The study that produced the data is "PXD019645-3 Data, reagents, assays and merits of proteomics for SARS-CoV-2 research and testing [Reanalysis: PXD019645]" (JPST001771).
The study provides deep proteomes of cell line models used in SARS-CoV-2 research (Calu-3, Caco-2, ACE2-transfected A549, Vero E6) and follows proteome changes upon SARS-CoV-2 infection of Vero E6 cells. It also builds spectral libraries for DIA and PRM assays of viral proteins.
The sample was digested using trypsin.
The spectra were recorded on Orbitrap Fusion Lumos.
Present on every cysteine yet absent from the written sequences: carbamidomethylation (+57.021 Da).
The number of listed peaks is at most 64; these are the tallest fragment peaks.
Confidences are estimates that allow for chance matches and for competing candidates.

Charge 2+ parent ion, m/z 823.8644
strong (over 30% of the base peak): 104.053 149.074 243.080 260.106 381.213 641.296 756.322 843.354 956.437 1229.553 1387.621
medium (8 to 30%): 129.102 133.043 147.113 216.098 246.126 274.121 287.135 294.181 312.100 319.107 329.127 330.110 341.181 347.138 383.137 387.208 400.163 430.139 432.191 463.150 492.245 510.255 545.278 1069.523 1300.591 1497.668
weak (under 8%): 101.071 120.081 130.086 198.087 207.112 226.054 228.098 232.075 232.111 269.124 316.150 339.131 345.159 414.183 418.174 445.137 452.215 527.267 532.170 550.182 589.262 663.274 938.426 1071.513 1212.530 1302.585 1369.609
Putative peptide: MQSACLLSDMESFK [0.99]
Modified residues: only the fixed ones | Formula: C68H111N17O24S3 | Calculated mass: 1645.7150 Da | Intensity explained: 85% | Cleavages seen: 12 of 13
Assignments:
| m/z | ion |
|---|---|
| 101.071 | Q immonium |
| 104.053 | M immonium |
| 120.081 | F immonium |
| 129.102 | y1-H2O+ |
| 130.086 | y1-NH3+ |
| 133.043 | C(cam) immonium |
| 147.113 | y1+ |
| 198.087 | internal-QS-H2O |
| 216.098 | internal-QS |
| 232.075 | internal-AC |
| 232.111 | a2+ |
| 243.080 | b2-NH3+ |
| 246.126 | internal-CL-CO |
| 260.106 | b2+ |
| 269.124 | internal-QSA-H2O |
| 274.121 | internal-CL |
| 287.135 | internal-QSA |
| 294.181 | y2+ |
| 316.150 | internal-LSD |
| 319.107 | internal-SAC |
| 329.127 | b3-H2O+ |
| 330.110 | b3-NH3+ |
| 345.159 | internal-ACL |
| 347.138 | b3+ |
| 381.213 | y3+ |
| 387.208 | internal-CLL |
| 400.163 | b4-H2O+ |
| 418.174 | b4+ |
| 432.191 | internal-SACL |
| 463.150 | internal-SDME |
| 492.245 | y4-H2O+ |
| 510.255 | y4+ |
| 641.296 | y5+ |
| 756.322 | y6+ |
| 843.354 | y7+ |
| 938.426 | y8-H2O+ |
| 956.437 | y8+ |
| 1069.523 | y9+ |
| 1212.530 | y10-NH3+ |
| 1229.553 | y10+ |
| 1300.591 | y11+ |
| 1369.609 | y12-H2O+ |
| 1387.621 | y12+ |
| 1497.668 | y13-H2O+ |